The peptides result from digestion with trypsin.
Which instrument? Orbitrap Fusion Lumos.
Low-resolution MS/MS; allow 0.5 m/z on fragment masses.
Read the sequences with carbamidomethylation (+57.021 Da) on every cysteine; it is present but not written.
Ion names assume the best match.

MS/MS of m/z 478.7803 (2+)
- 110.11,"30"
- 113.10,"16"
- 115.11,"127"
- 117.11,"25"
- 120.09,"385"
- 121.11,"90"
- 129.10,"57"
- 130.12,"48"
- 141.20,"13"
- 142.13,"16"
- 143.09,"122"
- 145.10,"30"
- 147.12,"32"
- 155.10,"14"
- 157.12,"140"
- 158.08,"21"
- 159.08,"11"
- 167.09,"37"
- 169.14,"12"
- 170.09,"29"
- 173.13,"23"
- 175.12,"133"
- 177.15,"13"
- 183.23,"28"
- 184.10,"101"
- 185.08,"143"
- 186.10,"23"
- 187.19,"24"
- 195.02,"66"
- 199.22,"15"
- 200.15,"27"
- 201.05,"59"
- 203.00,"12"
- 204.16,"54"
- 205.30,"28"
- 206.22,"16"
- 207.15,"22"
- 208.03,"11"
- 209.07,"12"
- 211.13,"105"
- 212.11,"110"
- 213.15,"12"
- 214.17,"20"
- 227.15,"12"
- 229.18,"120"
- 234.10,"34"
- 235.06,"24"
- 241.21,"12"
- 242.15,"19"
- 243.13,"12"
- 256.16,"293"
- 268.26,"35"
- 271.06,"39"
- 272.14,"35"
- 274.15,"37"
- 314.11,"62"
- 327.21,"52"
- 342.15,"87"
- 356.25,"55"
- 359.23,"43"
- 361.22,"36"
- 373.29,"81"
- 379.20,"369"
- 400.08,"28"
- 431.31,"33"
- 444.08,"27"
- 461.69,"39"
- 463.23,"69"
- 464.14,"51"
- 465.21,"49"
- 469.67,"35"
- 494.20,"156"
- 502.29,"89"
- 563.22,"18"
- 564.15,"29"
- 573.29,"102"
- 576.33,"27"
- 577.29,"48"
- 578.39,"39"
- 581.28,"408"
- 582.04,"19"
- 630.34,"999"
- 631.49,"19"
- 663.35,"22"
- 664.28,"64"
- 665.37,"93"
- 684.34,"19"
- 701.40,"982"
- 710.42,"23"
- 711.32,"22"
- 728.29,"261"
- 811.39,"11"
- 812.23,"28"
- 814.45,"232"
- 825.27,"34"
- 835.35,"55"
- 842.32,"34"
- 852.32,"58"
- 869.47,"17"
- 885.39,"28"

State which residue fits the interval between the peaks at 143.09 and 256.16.
They sit 113.07 apart, and that matches leucine or isoleucine (L/I) (residue mass 113.08).

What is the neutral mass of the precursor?
955.546 Da, i.e. (m/z − 1.00728) × 2.

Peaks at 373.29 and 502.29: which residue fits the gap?
The step is 129.00; glutamate (E) has residue mass 129.04 and matches it.

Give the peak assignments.
175.12 -> y1, 274.15 -> y2, 373.29 -> y3, 502.29 -> y4, 573.29 -> y5, 630.34 -> y6, 701.40 -> y7, 814.45 -> y8, 143.09 -> b2, 256.16 -> b3, 327.21 -> b4, 157.12 -> y1-H2O, 665.37 -> b8-H2O, 115.11 -> a2, 631.49 -> y6 iso1

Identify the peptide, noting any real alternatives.
AALAGAEVVR
How sure: 0.99

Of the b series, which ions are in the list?
b2, b3 and b4.

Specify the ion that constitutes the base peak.
m/z 630.34 is labelled y6, which refers to the last 6 residues (GAEVVR), charge 1+.

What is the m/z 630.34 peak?
The peak at m/z 630.34 comes from y6, that is, the last 6 residues (GAEVVR), charge 1+.

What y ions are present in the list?
y1, y2, y3, y4, y5, y6, y7 and y8.